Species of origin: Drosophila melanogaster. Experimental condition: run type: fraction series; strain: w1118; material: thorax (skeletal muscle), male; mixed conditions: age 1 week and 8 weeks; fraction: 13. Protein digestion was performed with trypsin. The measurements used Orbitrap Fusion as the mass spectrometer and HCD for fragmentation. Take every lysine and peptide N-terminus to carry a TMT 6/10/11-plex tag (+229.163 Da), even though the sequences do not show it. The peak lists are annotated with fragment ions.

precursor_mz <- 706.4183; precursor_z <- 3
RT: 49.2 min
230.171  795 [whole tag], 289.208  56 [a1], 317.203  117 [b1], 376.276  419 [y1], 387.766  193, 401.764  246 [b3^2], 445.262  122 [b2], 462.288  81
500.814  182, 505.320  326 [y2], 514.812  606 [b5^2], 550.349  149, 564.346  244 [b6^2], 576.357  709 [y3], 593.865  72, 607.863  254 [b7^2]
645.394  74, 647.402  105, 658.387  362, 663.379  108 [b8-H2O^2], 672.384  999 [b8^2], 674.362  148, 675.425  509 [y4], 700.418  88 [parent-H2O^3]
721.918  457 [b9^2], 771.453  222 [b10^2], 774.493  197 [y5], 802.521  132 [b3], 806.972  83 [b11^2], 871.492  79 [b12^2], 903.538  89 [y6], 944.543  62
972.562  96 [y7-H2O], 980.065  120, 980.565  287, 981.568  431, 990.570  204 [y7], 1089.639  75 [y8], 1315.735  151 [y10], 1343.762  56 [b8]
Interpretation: SQKPEVSEVVAEK (firm, 99%)
Modified residues: only the fixed ones; Share of listed intensity explained: 77%; Source protein: Stretchin-Mlck, isoform U (Strn-Mlck, A0A0B4KG35); Protein's organism: Drosophila melanogaster; Residues whose order the peaks leave open: P4-E5